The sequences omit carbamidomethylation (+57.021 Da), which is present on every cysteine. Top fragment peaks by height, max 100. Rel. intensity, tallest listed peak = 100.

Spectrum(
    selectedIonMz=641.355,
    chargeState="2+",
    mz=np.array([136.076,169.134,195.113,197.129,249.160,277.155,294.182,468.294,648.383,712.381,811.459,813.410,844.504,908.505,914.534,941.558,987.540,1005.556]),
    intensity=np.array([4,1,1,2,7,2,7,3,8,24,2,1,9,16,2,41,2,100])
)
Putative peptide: LYPPVPM[+15.9949]PVPR
Confidence: almost certain
Modifications: oxidation on M7; Formula: C61H96N14O14S; Calculated monoisotopic mass: 1280.6951 Da; Cleavages seen: 5 of 10; Source protein: Fatty acid synthase (LOC113498344, A0A7E5W0P0); Residues: 827-837; Stretches of unproven order: L1-Y2, P6-M7, P8-R11
Marked peaks: 136.076 immonium Y, 169.134 int(PV-CO), 195.113 int(PP), 197.129 int(PV), 249.160 a2, 277.155 b2, 294.182 int(PPV), 468.294 y4, 648.383 y6-CH4SO, 712.381 y6, 811.459 y7, 844.504 y8-CH4SO, 908.505 y8, 941.558 y9-CH4SO, 1005.556 y9

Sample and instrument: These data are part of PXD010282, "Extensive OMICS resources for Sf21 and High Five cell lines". The study's record names Spodoptera frugiperda and Trichoplusia ni. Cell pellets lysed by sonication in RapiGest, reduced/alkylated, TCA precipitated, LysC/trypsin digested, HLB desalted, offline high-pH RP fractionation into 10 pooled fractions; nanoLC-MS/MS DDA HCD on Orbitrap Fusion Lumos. The sample: strain: High Five; material: cells; extract: tryptic peptides, high pH reversed-phase prefractionated; method: MaxQuant Andromeda peak list, HCD FTMS. The proteins had been digested by trypsin. Fragment m/z values are singly charged equivalents where a charge could be assigned, and as recorded otherwise.